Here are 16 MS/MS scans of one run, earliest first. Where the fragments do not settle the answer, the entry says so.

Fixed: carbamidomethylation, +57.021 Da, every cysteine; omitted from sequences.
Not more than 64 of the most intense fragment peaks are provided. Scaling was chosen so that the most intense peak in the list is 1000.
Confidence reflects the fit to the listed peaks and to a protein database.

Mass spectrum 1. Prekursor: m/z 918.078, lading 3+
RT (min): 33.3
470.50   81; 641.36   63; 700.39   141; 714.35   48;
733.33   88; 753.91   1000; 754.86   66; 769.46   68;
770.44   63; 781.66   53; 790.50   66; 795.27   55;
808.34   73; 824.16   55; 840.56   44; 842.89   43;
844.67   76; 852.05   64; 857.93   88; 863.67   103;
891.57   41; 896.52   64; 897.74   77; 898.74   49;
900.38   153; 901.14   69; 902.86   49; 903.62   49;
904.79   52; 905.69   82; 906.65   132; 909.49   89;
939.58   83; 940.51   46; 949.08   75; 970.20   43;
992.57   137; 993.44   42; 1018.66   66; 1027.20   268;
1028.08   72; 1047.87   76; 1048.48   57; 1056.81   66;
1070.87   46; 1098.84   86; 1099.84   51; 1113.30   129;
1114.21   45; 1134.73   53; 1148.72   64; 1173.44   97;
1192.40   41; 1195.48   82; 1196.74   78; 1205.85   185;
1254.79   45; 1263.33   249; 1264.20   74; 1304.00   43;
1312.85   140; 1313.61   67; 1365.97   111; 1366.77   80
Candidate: KVDNALQSGNSQESVTEQDSKDSTY and a sodium ion in place of a proton (+21.982 Da), position not fixed by the fragments
How sure: fairly confident
Close rivals: -
Peak labels: 700.39 is y(6), 1173.44 is y(10), 863.67 is y(15)^2+, 949.08 is y(17)^2+, 992.57 is y(18)^2+, 1113.30 is y(20)^2+, 1148.72 is y(21)^2+, 1205.85 is y(22)^2+, 1263.33 is y(23)^2+, 1312.85 is y(24)^2+, 641.36 is b(6), 769.46 is b(7), 790.50 is b(15)^2+, 905.69 is b(17)^2+, 1027.20 is b(19)^2+, 1134.73 is b(21)^2+, 857.93 is b(24)^3+

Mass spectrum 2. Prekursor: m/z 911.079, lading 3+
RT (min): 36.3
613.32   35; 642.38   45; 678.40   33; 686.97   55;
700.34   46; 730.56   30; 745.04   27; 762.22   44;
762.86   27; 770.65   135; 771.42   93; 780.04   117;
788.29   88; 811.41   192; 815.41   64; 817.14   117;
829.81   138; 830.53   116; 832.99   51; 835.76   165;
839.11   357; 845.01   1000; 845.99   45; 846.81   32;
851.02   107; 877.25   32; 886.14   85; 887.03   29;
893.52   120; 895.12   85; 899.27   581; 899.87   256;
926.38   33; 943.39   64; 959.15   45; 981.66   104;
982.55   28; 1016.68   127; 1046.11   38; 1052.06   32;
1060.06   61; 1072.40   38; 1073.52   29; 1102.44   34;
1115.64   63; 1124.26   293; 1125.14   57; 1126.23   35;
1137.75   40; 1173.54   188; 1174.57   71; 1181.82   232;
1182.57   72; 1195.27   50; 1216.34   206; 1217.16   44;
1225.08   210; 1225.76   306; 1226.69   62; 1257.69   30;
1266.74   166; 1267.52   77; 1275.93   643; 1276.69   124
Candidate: KVDN[Deamidated]ALQSGNSQESVTEQDSKDSTY
How sure: tentative
Close rivals: KVDNALQSGN[Deamidated]SQESVTEQDSKDSTY - doubtful; KVDNALQ[Deamidated]SGNSQESVTEQDSKDSTY - doubtful
The doubt is over which residue is modified.
Peak labels under the best match: 613.32 is y(5), 700.34 is y(6), 815.41 is y(7), 943.39 is y(8), 1072.40 is y(9), 1173.54 is y(10), 745.04 is y(13)^2+, 981.66 is y(18)^2+, 1137.75 is y(21)^2+, 642.38 is b(6), 686.97 is b(13)^2+, 730.56 is b(14)^2+, 780.04 is b(15)^2+, 830.53 is b(16)^2+, 895.12 is b(17)^2+, 959.15 is b(18)^2+, 1016.68 is b(19)^2+, 1060.06 is b(20)^2+, 1124.26 is b(21)^2+, 1181.82 is b(22)^2+, 788.29 is b(22)^3+, 1225.08 is b(23)^2+, 817.14 is b(23)^3+, 1275.93 is b(24)^2+, 851.02 is b(24)^3+, 926.38 is y(8)-17, 886.14 is b(17)-18^2+, 1266.74 is b(24)-18^2+, 1073.52 is y(9) iso1, 1174.57 is y(10) iso1

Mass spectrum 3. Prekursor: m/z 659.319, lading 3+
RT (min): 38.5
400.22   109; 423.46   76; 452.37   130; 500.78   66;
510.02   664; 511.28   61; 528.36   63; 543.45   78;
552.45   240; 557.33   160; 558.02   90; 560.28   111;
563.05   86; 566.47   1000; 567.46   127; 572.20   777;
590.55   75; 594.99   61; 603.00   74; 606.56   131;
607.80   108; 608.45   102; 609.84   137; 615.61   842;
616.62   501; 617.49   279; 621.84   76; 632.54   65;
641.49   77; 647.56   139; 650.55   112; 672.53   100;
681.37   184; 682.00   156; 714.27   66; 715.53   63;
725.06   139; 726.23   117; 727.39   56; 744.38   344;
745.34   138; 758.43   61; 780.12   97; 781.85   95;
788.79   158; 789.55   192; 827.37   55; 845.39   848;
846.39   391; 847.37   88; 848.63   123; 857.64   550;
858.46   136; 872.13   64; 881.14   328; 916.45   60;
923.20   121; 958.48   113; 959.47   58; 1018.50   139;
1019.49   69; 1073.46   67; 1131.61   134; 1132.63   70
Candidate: SKTRVSEDN[Deamidated]ITESQHML
How sure: fairly confident
Close rivals: -
Monoisotopic mass: 1974.9317 Da
Bonds covered: 11 of 16
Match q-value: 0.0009
Peak labels: 400.22 is y(3), 744.38 is y(6), 845.39 is y(7), 423.46 is y(7)^2+, 958.48 is y(8), 1073.46 is y(9), 594.99 is y(10)^2+, 881.14 is y(15)^2+, 452.37 is b(8)^2+, 1018.50 is b(9), 510.02 is b(9)^2+, 1131.61 is b(10), 566.47 is b(10)^2+, 681.37 is b(12)^2+, 725.06 is b(13)^2+, 788.79 is b(14)^2+, 857.64 is b(15)^2+, 923.20 is b(16)^2+, 511.28 is y(4)-17, 827.37 is y(7)-18, 872.13 is y(15)-18^2+, 641.49 is b(6)-18, 500.78 is b(9)-18^2+, 557.33 is b(10)-18^2+, 672.53 is b(12)-18^2+, 780.12 is b(14)-18^2+, 848.63 is b(15)-18^2+, 572.20 is b(15)^3+ or b(5), 745.34 is y(6) iso1, 846.39 is y(7) iso1, 959.47 is y(8) iso1, 1019.49 is b(9) iso1, 1132.63 is b(10) iso1

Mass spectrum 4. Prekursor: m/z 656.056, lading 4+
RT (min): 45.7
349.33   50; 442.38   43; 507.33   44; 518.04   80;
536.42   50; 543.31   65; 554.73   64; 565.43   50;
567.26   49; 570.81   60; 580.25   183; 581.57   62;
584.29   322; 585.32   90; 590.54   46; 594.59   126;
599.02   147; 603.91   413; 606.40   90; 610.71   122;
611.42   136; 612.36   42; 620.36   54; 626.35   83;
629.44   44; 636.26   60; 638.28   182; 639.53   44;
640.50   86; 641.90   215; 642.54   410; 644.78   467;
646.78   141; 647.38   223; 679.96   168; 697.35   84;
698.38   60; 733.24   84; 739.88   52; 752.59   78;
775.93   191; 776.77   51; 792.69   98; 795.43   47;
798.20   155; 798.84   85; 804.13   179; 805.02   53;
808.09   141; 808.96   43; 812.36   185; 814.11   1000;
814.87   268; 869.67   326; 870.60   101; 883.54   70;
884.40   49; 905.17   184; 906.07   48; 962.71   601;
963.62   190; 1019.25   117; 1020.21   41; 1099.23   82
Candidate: VEHVKEECDRLGPGMADICKNY selected as M+1
How sure: confident
Close rivals: -
Monoisotopic mass: 2619.1880 Da
Bonds covered: 9 of 21
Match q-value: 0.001
Peak labels: 584.29 is y(4), 697.35 is y(5), 812.36 is y(6), 883.54 is y(7), 442.38 is y(7)^2+, 798.20 is y(20)^3+, 641.90 is b(10)^2+, 804.13 is b(14)^2+, 869.67 is b(15)^2+, 580.25 is b(15)^3+, 905.17 is b(16)^2+, 603.91 is b(16)^3+, 962.71 is b(17)^2+, 1019.25 is b(18)^2+, 679.96 is b(18)^3+, 1099.23 is b(19)^2+, 733.24 is b(19)^3+, 814.11 is b(21)^3+, 567.26 is y(4)-17, 585.32 is y(4) iso1, 884.40 is y(7) iso1

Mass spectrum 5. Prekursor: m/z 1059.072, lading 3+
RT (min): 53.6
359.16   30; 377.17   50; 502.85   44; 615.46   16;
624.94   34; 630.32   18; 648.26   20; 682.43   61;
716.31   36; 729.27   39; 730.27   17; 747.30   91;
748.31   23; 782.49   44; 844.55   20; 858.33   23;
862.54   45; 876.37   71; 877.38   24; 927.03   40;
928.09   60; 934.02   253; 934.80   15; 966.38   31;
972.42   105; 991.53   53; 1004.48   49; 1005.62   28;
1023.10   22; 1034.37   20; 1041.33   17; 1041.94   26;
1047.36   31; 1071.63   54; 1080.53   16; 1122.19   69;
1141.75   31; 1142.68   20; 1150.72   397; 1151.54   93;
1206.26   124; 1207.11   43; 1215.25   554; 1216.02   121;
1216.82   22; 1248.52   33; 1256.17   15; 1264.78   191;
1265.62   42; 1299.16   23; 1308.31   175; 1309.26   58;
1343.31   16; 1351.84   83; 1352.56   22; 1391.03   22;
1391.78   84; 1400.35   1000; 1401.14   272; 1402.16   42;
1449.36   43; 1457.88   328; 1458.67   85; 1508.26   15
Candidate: CTDPSSVEGTCEECSIDEDCKSNN[Ammonia-loss]GRW
How sure: doubtful
Close rivals: CTDPSSVEGTCEECSIDEDCKSN[Ammonia-loss]NGRW - doubtful
The doubt is over which residue is modified.
Peak labels under the best match: 716.31 is y(6), 1004.48 is y(8), 502.85 is y(8)^2+, 1248.52 is y(10), 624.94 is y(10)^2+, 682.43 is y(11)^2+, 782.49 is y(13)^2+, 862.54 is y(14)^2+, 927.03 is y(15)^2+, 991.53 is y(16)^2+, 1071.63 is y(17)^2+, 1122.19 is y(18)^2+, 1150.72 is y(19)^2+, 1215.25 is y(20)^2+, 1264.78 is y(21)^2+, 1308.31 is y(22)^2+, 1351.84 is y(23)^2+, 1400.35 is y(24)^2+, 934.02 is y(24)^3+, 1457.88 is y(25)^2+, 972.42 is y(25)^3+, 377.17 is b(3), 648.26 is b(6), 747.30 is b(7), 876.37 is b(8), 1206.26 is y(20)-18^2+, 1299.16 is y(22)-18^2+, 729.27 is b(7)-18, 858.33 is b(8)-18, 730.27 is b(7)-18 iso1, 748.31 is b(7) iso1, 877.38 is b(8) iso1, 1005.62 is y(8) iso1

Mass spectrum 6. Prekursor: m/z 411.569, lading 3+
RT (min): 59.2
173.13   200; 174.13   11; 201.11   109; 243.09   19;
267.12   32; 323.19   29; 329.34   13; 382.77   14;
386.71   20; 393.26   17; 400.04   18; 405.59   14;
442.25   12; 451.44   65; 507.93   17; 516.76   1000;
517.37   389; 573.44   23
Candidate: SLMEN[Deamidated]GKIKVL
How sure: fairly confident
Close rivals: -
Monoisotopic mass: 1231.6846 Da
Bonds covered: 3 of 10
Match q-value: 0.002
Peak labels: 451.44 is y(8)^2+, 516.76 is y(9)^2+, 573.44 is y(10)^2+, 201.11 is b(2), 173.13 is a(2)

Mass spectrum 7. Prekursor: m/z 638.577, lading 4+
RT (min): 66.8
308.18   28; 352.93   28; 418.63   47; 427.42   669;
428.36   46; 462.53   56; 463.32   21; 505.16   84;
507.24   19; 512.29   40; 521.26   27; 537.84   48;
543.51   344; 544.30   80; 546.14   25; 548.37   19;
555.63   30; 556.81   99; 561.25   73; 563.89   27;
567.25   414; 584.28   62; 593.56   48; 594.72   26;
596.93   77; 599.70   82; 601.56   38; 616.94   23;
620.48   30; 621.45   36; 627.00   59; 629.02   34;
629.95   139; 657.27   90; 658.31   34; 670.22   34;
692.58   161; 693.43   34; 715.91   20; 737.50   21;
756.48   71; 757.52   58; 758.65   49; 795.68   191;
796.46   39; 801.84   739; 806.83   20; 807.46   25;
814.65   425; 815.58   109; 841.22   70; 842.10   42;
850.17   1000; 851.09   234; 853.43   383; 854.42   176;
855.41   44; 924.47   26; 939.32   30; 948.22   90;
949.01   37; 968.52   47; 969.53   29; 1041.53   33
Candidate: ILEKQKPDGVFQEDAPVIHQEM
How sure: fairly confident
Close rivals: -
Monoisotopic mass: 2550.2788 Da
Bonds covered: 6 of 21
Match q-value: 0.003
Peptide ends: one end was not made by the enzyme
Peak labels: 657.27 is y(5), 756.48 is y(6), 853.43 is y(7), 427.42 is y(7)^2+, 924.47 is y(8), 692.58 is b(12)^2+, 814.65 is b(14)^2+, 543.51 is b(14)^3+, 850.17 is b(15)^2+, 567.25 is b(15)^3+, 599.70 is b(16)^3+, 948.22 is b(17)^2+, 801.84 is b(21)^3+, 505.16 is b(13)^3+ or b(9)^2+, 658.31 is y(5) iso1, 854.42 is y(7) iso1

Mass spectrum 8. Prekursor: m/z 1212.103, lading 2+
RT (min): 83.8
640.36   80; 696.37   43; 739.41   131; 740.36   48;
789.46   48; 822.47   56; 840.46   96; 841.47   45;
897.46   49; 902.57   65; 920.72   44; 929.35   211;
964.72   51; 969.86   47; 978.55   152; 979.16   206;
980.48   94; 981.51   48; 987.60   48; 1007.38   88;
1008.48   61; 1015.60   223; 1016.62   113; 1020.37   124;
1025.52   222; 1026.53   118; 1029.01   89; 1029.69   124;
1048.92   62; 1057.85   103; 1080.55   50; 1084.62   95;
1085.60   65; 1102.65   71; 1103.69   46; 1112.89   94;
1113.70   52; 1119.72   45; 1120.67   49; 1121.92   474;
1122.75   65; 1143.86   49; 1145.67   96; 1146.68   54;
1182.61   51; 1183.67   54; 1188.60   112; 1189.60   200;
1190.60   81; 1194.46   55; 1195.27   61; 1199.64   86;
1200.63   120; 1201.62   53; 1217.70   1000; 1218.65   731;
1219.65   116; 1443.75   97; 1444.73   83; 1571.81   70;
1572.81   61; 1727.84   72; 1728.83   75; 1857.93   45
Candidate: HRQGPVNLLSDPEQGVEVTGQY
How sure: confident
Close rivals: -
Monoisotopic mass: 2422.1877 Da
Bonds covered: 13 of 21
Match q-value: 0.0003
Peptide ends: one end was not made by the enzyme
Peak labels: 696.37 is y(6), 980.48 is y(9), 1143.86 is y(21)^2+, 789.46 is b(7), 902.57 is b(8), 1015.60 is b(9), 1102.65 is b(10), 1217.70 is b(11), 1443.75 is b(13), 1571.81 is b(14), 1727.84 is b(16), 978.55 is b(18)^2+, 1029.01 is b(19)^2+, 1057.85 is b(20)^2+, 1121.92 is b(21)^2+, 1188.60 is y(11)-18, 1084.62 is b(10)-18, 1199.64 is b(11)-18, 1200.63 is b(11)-17, 987.60 is a(9), 1189.60 is y(11)-17 or a(11), 981.51 is y(9) iso1, 1016.62 is b(9) iso1, 1103.69 is b(10) iso1, 1201.62 is b(11)-17 iso1, 1218.65 is b(11) iso1, 1444.73 is b(13) iso1, 1572.81 is b(14) iso1, 1728.83 is b(16) iso1

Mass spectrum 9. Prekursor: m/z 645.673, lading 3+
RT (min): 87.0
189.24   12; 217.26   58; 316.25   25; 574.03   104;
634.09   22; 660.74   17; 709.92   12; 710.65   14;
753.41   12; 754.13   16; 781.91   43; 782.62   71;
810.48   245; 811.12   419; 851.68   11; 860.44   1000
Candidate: SEVGGSVEDLIAKGPVSKY
How sure: fairly confident
Close rivals: -
Monoisotopic mass: 1933.9997 Da
Bonds covered: 3 of 18
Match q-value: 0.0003
Peptide ends: one end was not made by the enzyme
Peak labels: 781.91 is y(15)^2+, 810.48 is y(16)^2+, 574.03 is y(17)^3+, 217.26 is b(2), 316.25 is b(3), 860.44 is b(9) or y(17)^2+

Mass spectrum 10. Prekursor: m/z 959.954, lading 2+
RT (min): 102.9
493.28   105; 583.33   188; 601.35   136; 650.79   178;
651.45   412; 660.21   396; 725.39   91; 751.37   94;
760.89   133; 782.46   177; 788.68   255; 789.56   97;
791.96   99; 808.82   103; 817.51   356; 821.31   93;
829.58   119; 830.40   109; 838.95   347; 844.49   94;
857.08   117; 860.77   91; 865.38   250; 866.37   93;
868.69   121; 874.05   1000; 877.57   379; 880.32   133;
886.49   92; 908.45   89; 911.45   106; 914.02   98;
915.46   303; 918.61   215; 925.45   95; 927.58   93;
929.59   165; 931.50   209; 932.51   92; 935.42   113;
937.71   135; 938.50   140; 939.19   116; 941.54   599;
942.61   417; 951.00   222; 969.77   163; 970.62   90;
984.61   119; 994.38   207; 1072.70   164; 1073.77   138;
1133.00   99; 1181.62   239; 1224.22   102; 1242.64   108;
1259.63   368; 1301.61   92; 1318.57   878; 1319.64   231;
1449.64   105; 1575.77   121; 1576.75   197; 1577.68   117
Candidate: EILNMPNLNEEQRN[Deamidated]GF
How sure: tentative
Close rivals: EILNMPNLNEEQ[Deamidated]RNGF - doubtful
The doubt is over which residue is modified.
Peak labels under the best match: 751.37 is y(6), 880.32 is y(7), 994.38 is y(8), 1318.57 is y(11), 660.21 is y(11)^2+, 1449.64 is y(12), 725.39 is y(12)^2+, 838.95 is y(14)^2+, 601.35 is b(5), 925.45 is b(8), 877.57 is b(15)^2+, 1301.61 is y(11)-17, 583.33 is b(5)-18, 908.45 is b(8)-17, 951.00 is precursor-18^2+, 1319.64 is y(11) iso1

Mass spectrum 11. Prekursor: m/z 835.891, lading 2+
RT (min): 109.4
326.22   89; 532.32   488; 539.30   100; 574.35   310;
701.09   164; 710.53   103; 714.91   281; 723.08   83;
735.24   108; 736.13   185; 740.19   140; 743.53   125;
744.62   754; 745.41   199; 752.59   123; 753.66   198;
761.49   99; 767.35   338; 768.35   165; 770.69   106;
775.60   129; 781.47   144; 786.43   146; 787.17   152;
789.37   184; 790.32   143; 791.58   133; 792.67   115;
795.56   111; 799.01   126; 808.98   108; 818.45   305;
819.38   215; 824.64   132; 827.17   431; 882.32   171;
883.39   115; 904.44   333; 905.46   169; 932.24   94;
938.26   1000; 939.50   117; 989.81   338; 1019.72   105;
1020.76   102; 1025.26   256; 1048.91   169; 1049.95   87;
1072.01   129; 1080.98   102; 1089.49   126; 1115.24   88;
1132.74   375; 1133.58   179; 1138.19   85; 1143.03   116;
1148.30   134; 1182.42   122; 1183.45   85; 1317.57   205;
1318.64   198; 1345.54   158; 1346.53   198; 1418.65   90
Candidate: LIVYGDQDPMGQTSF
How sure: confident
Close rivals: -
Monoisotopic mass: 1669.7658 Da
Bonds covered: 7 of 14
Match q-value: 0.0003
Peptide ends: one end was not made by the enzyme
Peak labels: 539.30 is y(5), 767.35 is y(7), 882.32 is y(8), 1182.42 is y(11), 1345.54 is y(12), 326.22 is b(3), 789.37 is b(7), 904.44 is b(8), 1317.57 is b(12), 1418.65 is b(13), 827.17 is precursor-18^2+, 768.35 is y(7) iso1, 883.39 is y(8) iso1, 905.46 is b(8) iso1, 1183.45 is y(11) iso1, 1318.64 is b(12) iso1

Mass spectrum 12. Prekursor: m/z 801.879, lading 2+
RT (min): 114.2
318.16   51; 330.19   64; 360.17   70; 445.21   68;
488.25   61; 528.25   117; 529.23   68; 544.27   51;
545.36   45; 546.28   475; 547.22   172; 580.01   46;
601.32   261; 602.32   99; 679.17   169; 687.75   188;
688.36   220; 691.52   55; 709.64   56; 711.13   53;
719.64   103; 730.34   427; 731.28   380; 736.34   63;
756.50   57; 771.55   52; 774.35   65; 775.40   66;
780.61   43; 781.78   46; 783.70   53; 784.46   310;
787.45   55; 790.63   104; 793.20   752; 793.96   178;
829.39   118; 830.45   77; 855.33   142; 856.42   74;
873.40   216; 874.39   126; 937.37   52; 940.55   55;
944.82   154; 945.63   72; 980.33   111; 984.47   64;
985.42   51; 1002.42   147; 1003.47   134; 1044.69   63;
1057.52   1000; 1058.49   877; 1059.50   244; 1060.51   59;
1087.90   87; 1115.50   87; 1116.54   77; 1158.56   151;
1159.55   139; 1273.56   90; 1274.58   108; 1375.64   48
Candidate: N[Deamidated]LTDTPMVEIQHGF
How sure: fairly confident
Close rivals: -
Monoisotopic mass: 1601.7396 Da
Bonds covered: 9 of 13
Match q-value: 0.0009
Peak labels: 360.17 is y(3), 488.25 is y(4), 601.32 is y(5), 730.34 is y(6), 829.39 is y(7), 1057.52 is y(9), 1158.56 is y(10), 580.01 is y(10)^2+, 1273.56 is y(11), 687.75 is y(12)^2+, 330.19 is b(3), 445.21 is b(4), 546.28 is b(5), 774.35 is b(7), 873.40 is b(8), 1002.42 is b(9), 1115.50 is b(10), 528.25 is b(5)-18, 855.33 is b(8)-18, 984.47 is b(9)-18, 793.20 is precursor-18^2+, 547.22 is b(5) iso1, 602.32 is y(5) iso1, 830.45 is y(7) iso1, 874.39 is b(8) iso1, 1116.54 is b(10) iso1, 1159.55 is y(10) iso1

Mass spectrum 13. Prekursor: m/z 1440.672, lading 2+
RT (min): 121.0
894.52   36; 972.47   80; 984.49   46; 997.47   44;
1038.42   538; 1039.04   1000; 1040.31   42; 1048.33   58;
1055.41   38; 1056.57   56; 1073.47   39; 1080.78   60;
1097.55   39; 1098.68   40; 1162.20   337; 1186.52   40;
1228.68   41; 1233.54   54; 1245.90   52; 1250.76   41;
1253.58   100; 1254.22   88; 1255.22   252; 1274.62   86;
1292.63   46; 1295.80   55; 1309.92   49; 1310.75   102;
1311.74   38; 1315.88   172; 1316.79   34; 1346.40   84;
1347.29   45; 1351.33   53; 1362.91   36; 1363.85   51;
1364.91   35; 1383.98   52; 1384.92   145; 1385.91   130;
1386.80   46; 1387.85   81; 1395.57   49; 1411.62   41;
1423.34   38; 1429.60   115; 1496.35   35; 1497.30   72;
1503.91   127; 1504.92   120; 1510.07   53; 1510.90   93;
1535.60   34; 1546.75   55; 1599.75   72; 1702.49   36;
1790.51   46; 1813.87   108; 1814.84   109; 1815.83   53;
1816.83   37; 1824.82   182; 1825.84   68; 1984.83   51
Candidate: ELEWPIQCPGAGLPVCTPEKDFAEH
How sure: fairly confident
Close rivals: -
Monoisotopic mass: 2879.3259 Da
Bonds covered: 9 of 24
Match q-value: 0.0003
Peptide ends: one end was not made by the enzyme
Peak labels: 972.47 is y(8), 1073.47 is y(9), 1233.54 is y(10), 1429.60 is y(12), 1599.75 is y(14), 1824.82 is y(17), 1984.83 is y(18), 1162.20 is y(21)^2+, 1255.22 is y(22)^2+, 1055.41 is y(9)-18, 1411.62 is y(12)-18, 1038.42 is b(8)-18, 1253.58 is a(11), 1310.75 is y(23)-18^2+ or a(12), 1825.84 is y(17) iso1

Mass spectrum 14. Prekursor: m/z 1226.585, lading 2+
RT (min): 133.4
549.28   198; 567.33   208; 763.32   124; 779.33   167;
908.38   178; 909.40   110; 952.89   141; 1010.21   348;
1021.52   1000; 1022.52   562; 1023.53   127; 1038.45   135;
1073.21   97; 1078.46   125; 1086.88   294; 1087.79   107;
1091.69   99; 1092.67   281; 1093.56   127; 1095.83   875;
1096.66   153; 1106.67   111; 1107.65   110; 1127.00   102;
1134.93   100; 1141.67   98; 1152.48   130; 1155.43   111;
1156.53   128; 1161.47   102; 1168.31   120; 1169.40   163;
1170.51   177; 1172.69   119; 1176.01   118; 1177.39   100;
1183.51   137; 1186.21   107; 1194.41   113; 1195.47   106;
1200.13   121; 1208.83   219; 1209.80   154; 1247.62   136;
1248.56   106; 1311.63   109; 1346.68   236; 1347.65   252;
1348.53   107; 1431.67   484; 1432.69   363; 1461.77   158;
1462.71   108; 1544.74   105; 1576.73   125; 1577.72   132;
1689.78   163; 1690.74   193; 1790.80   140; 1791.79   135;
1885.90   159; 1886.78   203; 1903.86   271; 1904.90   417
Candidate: NRAPQPDELPEVDN[Deamidated]LTLDGNPF
How sure: fairly confident
Close rivals: -
Monoisotopic mass: 2451.1554 Da
Bonds covered: 14 of 21
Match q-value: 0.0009
Peak labels: 763.32 is y(7), 1431.67 is y(13), 1544.74 is y(14), 1885.90 is y(17), 567.33 is b(5), 779.33 is b(7), 908.38 is b(8), 1021.52 is b(9), 1247.62 is b(11), 1346.68 is b(12), 1461.77 is b(13), 1576.73 is b(14), 1689.78 is b(15), 1790.80 is b(16), 1903.86 is b(17), 1010.21 is b(18)^2+, 1038.45 is b(19)^2+, 1095.83 is b(20)^2+, 549.28 is y(5) or b(5)-18, 909.40 is b(8) iso1, 1022.52 is b(9) iso1, 1248.56 is b(11) iso1, 1432.69 is y(13) iso1, 1462.71 is b(13) iso1, 1577.72 is b(14) iso1, 1690.74 is b(15) iso1, 1791.79 is b(16) iso1

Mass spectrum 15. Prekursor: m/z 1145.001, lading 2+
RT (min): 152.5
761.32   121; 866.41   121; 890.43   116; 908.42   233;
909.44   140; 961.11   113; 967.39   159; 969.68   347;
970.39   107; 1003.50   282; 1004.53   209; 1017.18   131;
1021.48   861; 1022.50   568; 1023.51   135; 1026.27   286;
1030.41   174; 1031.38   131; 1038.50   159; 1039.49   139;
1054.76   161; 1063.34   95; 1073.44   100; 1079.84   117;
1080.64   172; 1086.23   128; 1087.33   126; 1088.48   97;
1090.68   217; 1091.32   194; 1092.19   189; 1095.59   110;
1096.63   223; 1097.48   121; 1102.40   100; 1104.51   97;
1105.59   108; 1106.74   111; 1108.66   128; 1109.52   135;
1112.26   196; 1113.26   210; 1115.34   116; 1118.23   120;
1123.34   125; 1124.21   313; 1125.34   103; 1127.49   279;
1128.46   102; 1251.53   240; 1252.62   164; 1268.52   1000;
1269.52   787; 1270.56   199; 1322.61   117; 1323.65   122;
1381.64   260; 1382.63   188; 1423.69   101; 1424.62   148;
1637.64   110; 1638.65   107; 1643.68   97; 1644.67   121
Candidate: ASAVDAMDFIN[Deamidated]DATDVNDALGY
How sure: fairly confident
Close rivals: -
Monoisotopic mass: 2287.9791 Da
Bonds covered: 8 of 21
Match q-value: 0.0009
Peak labels: 866.41 is y(8), 967.39 is y(9), 1038.50 is y(10), 1268.52 is y(12), 1381.64 is y(13), 1643.68 is y(15), 761.32 is b(8), 908.42 is b(9), 1021.48 is b(10), 1251.53 is b(12), 1322.61 is b(13), 1423.69 is b(14), 1637.64 is b(16), 890.43 is b(9)-18, 1003.50 is b(10)-18, 909.44 is b(9) iso1, 1004.53 is b(10)-18 iso1, 1022.50 is b(10) iso1, 1252.62 is b(12) iso1, 1269.52 is y(12) iso1, 1323.65 is b(13) iso1, 1382.63 is y(13) iso1, 1638.65 is b(16) iso1, 1644.67 is y(15) iso1

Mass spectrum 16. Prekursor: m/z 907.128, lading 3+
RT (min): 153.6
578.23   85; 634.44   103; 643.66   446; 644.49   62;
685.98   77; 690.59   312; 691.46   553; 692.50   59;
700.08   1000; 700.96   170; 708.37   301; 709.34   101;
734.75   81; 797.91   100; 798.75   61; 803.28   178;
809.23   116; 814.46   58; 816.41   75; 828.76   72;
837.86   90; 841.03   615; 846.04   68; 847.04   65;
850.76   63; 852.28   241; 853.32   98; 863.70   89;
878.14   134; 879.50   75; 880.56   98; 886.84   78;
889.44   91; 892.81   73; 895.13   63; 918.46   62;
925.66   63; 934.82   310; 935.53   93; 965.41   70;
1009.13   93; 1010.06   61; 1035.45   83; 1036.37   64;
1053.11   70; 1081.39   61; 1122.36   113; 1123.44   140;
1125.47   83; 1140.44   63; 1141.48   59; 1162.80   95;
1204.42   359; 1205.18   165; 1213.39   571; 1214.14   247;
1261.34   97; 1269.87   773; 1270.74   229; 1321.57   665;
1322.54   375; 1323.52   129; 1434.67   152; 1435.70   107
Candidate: ELQHSIPLGPNVLPVCLPDN[Deamidated]ETLY
How sure: fairly confident
Close rivals: -
Monoisotopic mass: 2718.3575 Da
Bonds covered: 10 of 23
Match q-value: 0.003
Peak labels: 852.28 is y(7), 965.41 is y(8), 1125.47 is y(9), 1321.57 is y(11), 1434.67 is y(12), 708.37 is b(6), 918.46 is b(8), 643.66 is b(12)^2+, 700.08 is b(13)^2+, 797.91 is b(15)^2+, 878.14 is b(16)^2+, 934.82 is b(17)^2+, 1162.80 is b(21)^2+, 1213.39 is b(22)^2+, 1269.87 is b(23)^2+, 578.23 is b(5)-17, 634.44 is b(12)-18^2+, 925.66 is b(17)-18^2+, 709.34 is b(6) iso1, 853.32 is y(7) iso1, 1322.54 is y(11) iso1, 1435.70 is y(12) iso1

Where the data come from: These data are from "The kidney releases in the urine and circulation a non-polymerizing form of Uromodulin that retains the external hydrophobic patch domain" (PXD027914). Sampled organism(s): Homo sapiens. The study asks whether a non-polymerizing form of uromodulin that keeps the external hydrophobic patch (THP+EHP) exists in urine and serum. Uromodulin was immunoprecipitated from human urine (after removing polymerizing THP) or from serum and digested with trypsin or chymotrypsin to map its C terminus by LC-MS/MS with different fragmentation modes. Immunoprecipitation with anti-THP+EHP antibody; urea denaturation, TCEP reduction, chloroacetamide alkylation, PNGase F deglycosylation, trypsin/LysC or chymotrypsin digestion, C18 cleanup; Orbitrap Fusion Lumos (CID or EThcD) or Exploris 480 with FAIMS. Recorded for this sample: method: Orbitrap Fusion Lumos, chymotrypsin digest, CID. Cleaved with chymotrypsin. Peptide fragmentation: CID. Fragment masses are of low resolution, good to about 0.5 m/z.